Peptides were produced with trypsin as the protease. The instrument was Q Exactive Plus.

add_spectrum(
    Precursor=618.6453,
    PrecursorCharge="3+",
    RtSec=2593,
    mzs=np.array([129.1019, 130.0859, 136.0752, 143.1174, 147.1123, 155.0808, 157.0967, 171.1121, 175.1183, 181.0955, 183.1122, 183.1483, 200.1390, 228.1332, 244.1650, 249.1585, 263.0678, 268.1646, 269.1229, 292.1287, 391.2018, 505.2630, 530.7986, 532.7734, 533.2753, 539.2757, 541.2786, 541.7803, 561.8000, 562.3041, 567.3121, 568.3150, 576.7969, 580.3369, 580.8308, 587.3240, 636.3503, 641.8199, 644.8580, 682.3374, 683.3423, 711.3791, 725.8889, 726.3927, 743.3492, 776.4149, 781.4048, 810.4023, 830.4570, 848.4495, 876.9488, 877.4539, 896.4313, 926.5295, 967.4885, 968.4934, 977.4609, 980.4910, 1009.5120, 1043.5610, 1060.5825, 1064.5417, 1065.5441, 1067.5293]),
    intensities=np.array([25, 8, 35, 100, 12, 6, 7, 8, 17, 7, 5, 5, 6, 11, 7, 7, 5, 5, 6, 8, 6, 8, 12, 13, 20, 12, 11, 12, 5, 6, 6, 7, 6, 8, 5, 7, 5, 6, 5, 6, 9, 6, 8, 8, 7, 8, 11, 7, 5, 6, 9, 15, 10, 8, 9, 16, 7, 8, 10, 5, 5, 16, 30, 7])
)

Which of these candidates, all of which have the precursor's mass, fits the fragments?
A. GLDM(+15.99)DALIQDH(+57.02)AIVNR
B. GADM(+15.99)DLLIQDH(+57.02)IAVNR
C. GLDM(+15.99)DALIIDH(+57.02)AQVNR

C, sequence GLDM(+15.99)DALIIDH(+57.02)AQVNR. How many b and y ions does each candidate match? 6 for A, 4 for B and 10 for C.

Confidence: probable
Fragment ions:
ion	m/z
a2	143.1174
y1	175.1183
y6	781.4048
y7	896.4313
y8	1009.5120
b2	171.1121
y8 2+	505.2630
y5	587.3240
y9 2+ M+1	562.3041
y12 2+	711.3791
y6 2+	391.2018
y9 2+	561.8000
y11-H2O 2+	644.8580